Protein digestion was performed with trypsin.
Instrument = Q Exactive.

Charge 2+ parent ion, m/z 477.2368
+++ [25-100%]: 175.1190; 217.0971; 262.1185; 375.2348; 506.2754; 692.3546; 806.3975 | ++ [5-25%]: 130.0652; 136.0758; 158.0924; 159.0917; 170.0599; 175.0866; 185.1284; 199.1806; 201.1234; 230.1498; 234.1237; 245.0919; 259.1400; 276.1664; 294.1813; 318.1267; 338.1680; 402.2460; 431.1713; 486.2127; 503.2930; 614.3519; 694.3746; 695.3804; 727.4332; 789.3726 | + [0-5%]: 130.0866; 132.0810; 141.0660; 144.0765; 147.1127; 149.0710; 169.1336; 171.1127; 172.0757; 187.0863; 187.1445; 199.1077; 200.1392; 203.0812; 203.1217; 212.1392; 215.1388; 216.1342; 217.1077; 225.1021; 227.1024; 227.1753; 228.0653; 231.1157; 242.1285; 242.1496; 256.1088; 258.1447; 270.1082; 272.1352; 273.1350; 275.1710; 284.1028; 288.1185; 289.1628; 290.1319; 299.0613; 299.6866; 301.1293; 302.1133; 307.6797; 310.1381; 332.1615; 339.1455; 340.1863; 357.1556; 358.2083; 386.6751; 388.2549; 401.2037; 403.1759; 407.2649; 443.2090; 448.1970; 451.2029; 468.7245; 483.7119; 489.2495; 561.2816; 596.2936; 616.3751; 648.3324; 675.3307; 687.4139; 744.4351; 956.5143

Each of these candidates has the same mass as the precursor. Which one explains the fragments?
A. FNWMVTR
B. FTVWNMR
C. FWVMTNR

Option: A; peptide: FNWMVTR.

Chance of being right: 0.99
Matched peaks: 175.12 = y1; 276.17 = y2; 375.23 = y3; 506.28 = y4; 692.35 = y5; 806.40 = y6; 262.12 = b2; 448.20 = b3; 158.09 = y1-NH3; 259.14 = y2-NH3; 358.21 = y3-NH3; 489.25 = y4-NH3; 675.33 = y5-NH3; 338.17 = y5-NH3^2; 789.37 = y6-NH3; 245.09 = b2-NH3; 431.17 = b3-NH3; 234.12 = a2; 468.72 = parent-NH3^2; 201.12 = internal VT; 203.12 = internal MV-CO; 231.12 = internal MV; 273.14 = internal NW-CO; 290.13 = internal WM-CO; 301.13 = internal NW; 318.13 = internal WM; 332.16 = internal MVT; 159.09 = imm. W